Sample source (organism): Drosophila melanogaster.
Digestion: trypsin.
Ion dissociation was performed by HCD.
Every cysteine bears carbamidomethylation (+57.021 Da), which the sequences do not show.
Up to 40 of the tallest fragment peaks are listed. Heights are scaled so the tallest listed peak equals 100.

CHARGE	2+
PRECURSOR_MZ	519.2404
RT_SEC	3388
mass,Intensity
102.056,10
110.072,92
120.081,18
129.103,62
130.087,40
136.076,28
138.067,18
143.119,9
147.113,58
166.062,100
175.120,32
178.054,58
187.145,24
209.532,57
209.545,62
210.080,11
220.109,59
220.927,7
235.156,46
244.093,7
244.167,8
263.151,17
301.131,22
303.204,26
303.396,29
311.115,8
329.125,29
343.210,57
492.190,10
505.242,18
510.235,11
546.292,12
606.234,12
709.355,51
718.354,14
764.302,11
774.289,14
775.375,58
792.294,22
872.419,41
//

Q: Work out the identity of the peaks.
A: b1 (166.062), Imm-H (110.072), y1-H2O (129.103), y1 (147.113), y6 (709.355), y7 (872.419), y1-NH3 (130.087), b2 (329.125), Imm-Y (136.076), y3 (303.204), a2 (301.131), b6 (792.294), a1 (138.067), b6-H2O (774.289), b4 (606.234), y5 (546.292), precursor-H2O++ (510.235), a6 (764.302), b3 (492.190), Imm-E (102.056), b2-H2O (311.115), internal-NE (244.093)

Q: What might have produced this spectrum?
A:
1. [+27.9949]-HYYNEGVK (90%)